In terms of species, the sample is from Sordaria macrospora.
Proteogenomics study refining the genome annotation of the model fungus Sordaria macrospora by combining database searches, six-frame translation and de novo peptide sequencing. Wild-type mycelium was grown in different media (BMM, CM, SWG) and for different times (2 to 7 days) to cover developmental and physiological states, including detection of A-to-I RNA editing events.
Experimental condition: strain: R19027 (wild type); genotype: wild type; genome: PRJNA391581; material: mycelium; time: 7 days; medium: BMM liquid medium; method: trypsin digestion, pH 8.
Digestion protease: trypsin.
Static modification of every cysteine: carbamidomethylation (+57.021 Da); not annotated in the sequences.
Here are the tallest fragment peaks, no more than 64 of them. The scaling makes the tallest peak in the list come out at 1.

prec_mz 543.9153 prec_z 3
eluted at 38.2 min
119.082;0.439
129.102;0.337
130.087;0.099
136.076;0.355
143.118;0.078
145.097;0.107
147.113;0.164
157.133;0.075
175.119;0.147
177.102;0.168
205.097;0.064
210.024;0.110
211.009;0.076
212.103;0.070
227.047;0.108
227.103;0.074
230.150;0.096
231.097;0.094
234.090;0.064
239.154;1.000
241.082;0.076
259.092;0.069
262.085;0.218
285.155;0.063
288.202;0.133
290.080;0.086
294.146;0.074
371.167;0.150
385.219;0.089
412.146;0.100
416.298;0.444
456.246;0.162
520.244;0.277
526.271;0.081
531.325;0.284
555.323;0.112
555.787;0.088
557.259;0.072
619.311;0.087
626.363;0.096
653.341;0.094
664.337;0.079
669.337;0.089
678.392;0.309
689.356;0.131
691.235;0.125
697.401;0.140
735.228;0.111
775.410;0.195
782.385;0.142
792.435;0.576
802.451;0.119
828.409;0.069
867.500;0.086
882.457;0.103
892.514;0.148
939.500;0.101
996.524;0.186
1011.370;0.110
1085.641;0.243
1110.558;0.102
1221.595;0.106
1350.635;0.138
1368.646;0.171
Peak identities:
  147.113 y(1) +K
  416.298 y(3) +LR
  531.325 y(4) +D
  678.392 y(5) +F
  792.435 y(6) +N
  939.500 y(7) +F
  996.524 y(8) +G
  1110.558 y(9) +N
  555.787 y(9) 2+
  1368.646 y(11) +EE
  262.085 b(2) +TC
  691.235 b(6)
  129.102 y(1)-H2O
  130.087 y(1)-NH3
  775.410 y(6)-NH3
  1221.595 y(10)-H2O
  1350.635 y(11)-H2O
  234.090 a(2)
  385.219 internal-DLR
ID: TCEENGFNFDLRK, firm, 99%
Mods: only the fixed ones
Precursor error: -0.8 ppm
Cleavages seen: 9 of 12
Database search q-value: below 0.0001
Taxon: Sordaria macrospora
Stretches of unproven order: T1-C2, L11-R12